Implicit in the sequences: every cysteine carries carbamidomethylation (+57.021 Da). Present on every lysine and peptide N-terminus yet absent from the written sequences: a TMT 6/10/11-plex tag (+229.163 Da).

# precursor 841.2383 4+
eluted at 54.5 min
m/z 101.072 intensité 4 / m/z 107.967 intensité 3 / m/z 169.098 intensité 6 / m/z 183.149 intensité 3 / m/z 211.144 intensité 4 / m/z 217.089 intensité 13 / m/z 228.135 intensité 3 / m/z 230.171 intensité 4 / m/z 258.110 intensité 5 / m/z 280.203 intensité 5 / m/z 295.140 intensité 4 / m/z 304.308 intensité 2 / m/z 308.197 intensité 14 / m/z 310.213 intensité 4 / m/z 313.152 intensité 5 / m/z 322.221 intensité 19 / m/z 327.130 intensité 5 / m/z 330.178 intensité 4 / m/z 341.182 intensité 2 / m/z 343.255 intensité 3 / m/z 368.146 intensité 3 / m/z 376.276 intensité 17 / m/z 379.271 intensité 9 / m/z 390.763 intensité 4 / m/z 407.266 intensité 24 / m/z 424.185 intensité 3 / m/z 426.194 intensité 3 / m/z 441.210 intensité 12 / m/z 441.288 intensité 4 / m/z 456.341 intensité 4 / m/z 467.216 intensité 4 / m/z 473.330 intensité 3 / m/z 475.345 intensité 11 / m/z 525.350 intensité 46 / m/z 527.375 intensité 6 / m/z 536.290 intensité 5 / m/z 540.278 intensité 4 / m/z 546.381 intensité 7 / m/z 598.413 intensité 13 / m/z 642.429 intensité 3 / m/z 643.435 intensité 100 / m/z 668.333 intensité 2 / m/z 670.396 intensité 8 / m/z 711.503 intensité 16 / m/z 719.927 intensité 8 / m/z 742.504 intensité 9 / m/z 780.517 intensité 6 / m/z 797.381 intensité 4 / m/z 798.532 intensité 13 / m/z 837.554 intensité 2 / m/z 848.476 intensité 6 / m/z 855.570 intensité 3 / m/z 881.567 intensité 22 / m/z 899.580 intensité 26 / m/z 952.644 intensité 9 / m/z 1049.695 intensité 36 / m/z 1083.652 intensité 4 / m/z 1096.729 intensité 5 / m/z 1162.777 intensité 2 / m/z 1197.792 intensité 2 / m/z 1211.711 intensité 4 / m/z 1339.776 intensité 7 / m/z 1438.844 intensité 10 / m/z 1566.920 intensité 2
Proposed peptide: LIAALSTPSQQVQESVASCLPPLVPAVK - confident
Monoisotopic mass: 3360.9096 Da; Backbone bonds with an ion: 20 of 27; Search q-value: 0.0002; Residues the ladder does not order: P8-S9, E14-C19, P22-L23
Marked peaks: 101.072 [imm Q], 169.098 [int. PA], 183.149 [int. LP-CO], 211.144 [int. LP], 228.135 [int. QV], 230.171 [cleaved tag], 258.110 [int. QE], 295.140 [int. PSQ-H2O], 308.197 [int. LPP], 310.213 [int. PLV], 313.152 [int. PSQ], 322.221 [y4(2+)], 343.255 [b1], 376.276 [y1], 407.266 [int. PPLV], 441.210 [int. PSQQ], 456.341 [b2], 475.345 [y2], 525.350 [y8(2+)], 527.375 [b3], 540.278 [int. PSQQV], 546.381 [y3], 598.413 [b4], 643.435 [y4], 668.333 [int. PSQQVQ], 711.503 [b5], 742.504 [y5], 780.517 [b6-H2O], 798.532 [b6], 881.567 [b7-H2O], 899.580 [b7], 952.644 [y7], 1049.695 [y8], 1083.652 [b9], 1162.777 [y9], 1211.711 [b10], 1339.776 [b11], 1438.844 [b12], 1566.920 [b13]

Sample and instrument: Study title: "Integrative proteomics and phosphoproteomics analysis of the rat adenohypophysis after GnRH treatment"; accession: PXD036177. Biological source: Rattus norvegicus. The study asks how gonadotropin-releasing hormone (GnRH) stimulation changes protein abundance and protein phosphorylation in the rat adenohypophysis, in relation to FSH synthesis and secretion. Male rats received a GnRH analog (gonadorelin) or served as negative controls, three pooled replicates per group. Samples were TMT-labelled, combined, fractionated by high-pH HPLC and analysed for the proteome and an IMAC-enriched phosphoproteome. Conditions of this sample: material: adenohypophysis; multiplexed conditions: negative control and GnRH (gonadorelin) treated. The proteins underwent trypsin digestion. Spectra were acquired by HCD fragmentation; the instrument was Q Exactive HF.